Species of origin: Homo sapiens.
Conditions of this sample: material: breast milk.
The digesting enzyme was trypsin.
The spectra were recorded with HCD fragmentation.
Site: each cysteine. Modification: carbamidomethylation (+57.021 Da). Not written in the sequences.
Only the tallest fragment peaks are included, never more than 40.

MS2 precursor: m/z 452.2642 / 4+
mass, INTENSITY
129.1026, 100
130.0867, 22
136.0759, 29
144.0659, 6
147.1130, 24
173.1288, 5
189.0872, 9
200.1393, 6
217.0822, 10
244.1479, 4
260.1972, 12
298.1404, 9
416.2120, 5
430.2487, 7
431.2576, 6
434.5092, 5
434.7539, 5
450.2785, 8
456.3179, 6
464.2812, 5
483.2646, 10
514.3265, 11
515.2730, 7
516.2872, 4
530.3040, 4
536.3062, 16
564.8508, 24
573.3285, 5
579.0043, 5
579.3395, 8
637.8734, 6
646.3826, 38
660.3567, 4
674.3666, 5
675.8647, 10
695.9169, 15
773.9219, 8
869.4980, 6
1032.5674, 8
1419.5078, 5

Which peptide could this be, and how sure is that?
AKDTVYTKGRVMPVLK
Confidence: 0.99

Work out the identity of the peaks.
129.1026 = y1-H2O; 130.0867 = y1-NH3; 136.0759 = Y immonium; 147.1130 = y1; 189.0872 = internal DT-CO; 200.1393 = b2; 217.0822 = internal DT; 260.1972 = y2; 298.1404 = b3-NH3; 416.2120 = b4; 431.2576 = y11+++; 450.2785 = y8++; 456.3179 = y4; 464.2812 = y12+++; 483.2646 = b13+++; 514.3265 = y9++; 516.2872 = b14+++; 536.3062 = y14+++; 564.8508 = y10++; 579.0043 = y15+++; 579.3395 = y15+++ isotope; 637.8734 = y11-NH3++; 646.3826 = y11++; 675.8647 = b12++; 695.9169 = y12++; 773.9219 = b14++

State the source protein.
Beta-casein (CSN2, P05814), residues 104 to 119.

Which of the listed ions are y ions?
y1, y2, y4, y8, y9, y10, y11, y12, y14 and y15.

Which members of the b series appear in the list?
b2, b4, b12, b13 and b14.

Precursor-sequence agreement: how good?
Error in ppm: +2.4 (calculated m/z 452.2631).